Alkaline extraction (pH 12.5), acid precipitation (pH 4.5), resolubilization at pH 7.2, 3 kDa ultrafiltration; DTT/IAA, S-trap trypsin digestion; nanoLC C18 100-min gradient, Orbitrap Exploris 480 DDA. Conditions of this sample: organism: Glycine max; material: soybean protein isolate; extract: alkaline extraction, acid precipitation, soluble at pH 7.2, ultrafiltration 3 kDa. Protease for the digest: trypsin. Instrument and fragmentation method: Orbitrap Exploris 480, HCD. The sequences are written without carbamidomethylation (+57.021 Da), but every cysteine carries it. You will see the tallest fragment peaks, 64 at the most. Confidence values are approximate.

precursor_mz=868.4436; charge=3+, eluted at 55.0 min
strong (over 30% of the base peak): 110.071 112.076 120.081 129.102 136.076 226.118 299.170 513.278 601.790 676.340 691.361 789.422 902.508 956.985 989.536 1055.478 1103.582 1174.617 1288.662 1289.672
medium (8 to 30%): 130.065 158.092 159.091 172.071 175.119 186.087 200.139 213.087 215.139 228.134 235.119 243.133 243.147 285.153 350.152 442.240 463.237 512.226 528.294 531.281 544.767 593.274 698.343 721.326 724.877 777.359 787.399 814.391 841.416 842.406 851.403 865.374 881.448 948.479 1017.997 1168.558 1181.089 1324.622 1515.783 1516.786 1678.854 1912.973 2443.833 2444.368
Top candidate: KNAMFVPHYNLNANSIIYALN[Ammonia-loss]GR, probability 0.70
Neutral mass: 2602.309 Da
Marked peaks: 676.340 y(6), 789.422 y(7), 120.081 imm. F, 691.361 b(6), 956.985 y(17)++, 1103.582 y(10), 1289.672 y(12) isotope, 989.536 y(9), 1174.617 y(11), 601.790 b(10)++, 902.508 y(8), 110.071 imm. H, 226.118 b(2)-NH3, 1288.662 y(12), 136.076 imm. Y, 513.278 y(5), 299.170 internal LNA, 235.119 internal PH, 228.134 internal NL, 175.119 y(1), 948.479 y(17)-NH3++, 442.240 y(4), 158.092 y(1)-NH3, 1516.786 y(14) isotope, 1678.854 y(15), 1515.783 y(14), 186.087 internal NA, 544.767 b(9)++, 200.139 internal NL-CO, 463.237 b(8)++, 842.406 b(15)-H2O++, 1912.973 y(17), 243.147 b(2), 593.274 b(10)-NH3++, 512.226 internal PHYN, 851.403 b(15)++, 350.152 internal AMF, 1181.089 y(21)++